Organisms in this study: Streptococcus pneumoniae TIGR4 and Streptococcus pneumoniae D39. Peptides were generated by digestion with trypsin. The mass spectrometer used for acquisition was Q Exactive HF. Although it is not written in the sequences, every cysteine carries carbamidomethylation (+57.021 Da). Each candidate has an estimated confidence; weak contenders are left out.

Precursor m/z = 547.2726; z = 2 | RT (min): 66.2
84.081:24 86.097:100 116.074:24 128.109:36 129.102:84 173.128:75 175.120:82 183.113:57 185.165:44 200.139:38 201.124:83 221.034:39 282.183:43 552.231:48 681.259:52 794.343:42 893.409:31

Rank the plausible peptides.
VTVIEMMDR (very strong, 99%)

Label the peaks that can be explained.
y1 +R 175.120, y4 +MMD 552.231, y5 +E 681.259, y6 +I 794.343, y7 +V 893.409, b2 +VT 201.124, b2-H2O 183.113, b3-H2O 282.183, a2 173.128, imm. L/I 86.097

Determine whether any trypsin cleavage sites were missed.
Missed sites: 0.

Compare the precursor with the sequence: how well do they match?
Error in ppm: -0.1 (calculated m/z 547.2727).

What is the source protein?
Dihydrolipoyl dehydrogenase (lpdA, A0A0H2ZLP5, Streptococcus pneumoniae), residues 298 to 306.

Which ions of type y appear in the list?
y1, y4, y5, y6 and y7.